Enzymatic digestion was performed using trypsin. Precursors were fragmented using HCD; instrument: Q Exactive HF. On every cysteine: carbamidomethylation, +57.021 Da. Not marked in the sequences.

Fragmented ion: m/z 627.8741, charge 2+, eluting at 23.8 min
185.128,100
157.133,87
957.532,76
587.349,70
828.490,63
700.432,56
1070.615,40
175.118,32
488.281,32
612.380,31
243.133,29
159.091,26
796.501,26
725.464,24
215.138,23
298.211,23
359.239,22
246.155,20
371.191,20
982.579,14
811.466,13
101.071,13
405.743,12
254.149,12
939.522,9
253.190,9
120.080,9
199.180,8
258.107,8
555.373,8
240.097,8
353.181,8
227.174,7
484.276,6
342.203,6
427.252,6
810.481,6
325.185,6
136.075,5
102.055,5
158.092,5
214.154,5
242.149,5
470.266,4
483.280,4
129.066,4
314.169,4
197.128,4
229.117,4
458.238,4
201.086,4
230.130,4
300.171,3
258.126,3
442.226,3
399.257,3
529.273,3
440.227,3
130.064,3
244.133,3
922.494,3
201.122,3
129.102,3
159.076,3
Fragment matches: y1 +R = 175.118; y2 +A = 246.155; y3 +I = 359.239; y4 +E = 488.281; y5 +V = 587.349; y6 +I = 700.432; y7 +Q = 828.490; y8 +E = 957.532; y9 +L = 1070.615; b2 +AL = 185.128; b3 +L = 298.211; b4 +E = 427.252; y1-NH3 = 158.092; y4-H2O = 470.266; y6-NH3^2 = 342.203; y7-H2O = 810.481; y7-NH3 = 811.466; y7-H2O^2 = 405.743; y8-H2O = 939.522; a2 = 157.133; a4 = 399.257; internal-LL-CO = 199.180; internal-VE-CO = 201.122; internal-QI-CO = 214.154; internal-LE-CO = 215.138; internal-LL = 227.174; internal-VE = 229.117; internal-EQ-H2O = 240.097; internal-QI = 242.149; internal-LE = 243.133; internal-EQ = 258.107; internal-EIA = 314.169; internal-LEQ-H2O = 353.181; internal-LEQ = 371.191; internal-LLEQ = 484.276; Imm-Q = 101.071; Imm-E = 102.055
Sequences that fit:
1. ALLEQIVEIAR 99%
Modified residues: none; Error: -0.5 ppm; Explained intensity: 79%; Cleavages seen: 9 of 10